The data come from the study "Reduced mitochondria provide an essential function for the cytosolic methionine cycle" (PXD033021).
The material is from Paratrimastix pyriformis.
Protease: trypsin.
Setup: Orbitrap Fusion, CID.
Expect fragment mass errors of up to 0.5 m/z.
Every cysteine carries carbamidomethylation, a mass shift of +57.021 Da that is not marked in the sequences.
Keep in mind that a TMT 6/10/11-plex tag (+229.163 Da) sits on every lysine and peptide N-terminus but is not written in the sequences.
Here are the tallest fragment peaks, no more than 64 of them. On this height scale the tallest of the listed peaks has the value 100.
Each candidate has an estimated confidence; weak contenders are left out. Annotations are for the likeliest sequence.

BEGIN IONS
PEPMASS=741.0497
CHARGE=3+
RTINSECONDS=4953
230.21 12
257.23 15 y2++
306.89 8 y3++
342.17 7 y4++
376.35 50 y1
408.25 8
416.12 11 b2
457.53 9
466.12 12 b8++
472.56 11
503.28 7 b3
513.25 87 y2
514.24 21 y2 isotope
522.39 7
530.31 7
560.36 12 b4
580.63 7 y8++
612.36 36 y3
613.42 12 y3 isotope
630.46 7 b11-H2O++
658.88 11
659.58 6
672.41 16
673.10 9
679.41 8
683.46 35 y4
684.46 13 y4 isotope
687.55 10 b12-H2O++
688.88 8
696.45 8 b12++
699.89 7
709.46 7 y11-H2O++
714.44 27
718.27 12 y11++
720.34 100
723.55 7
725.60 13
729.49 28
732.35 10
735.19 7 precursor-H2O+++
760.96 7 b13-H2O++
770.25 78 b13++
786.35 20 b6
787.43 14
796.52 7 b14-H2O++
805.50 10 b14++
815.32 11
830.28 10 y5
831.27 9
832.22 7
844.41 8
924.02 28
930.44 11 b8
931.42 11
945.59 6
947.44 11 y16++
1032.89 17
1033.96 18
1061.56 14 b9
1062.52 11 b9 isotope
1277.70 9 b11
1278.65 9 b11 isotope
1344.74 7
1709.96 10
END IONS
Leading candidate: VSSGPEGSMSENFAVHK (0.99)
Formula: C90[13C]8H155N23[15N]2O31S
Explained intensity: 56%
Bond coverage: 13 of 16
Source protein: Uncharacterized protein (PAPYR_9314, A0ABQ8U8M2)
Residues: 149-165
Species: Paratrimastix pyriformis
Neutral mass: 2220.127 Da
Order taken from the database: P5-E6, G7-S8, S10-E11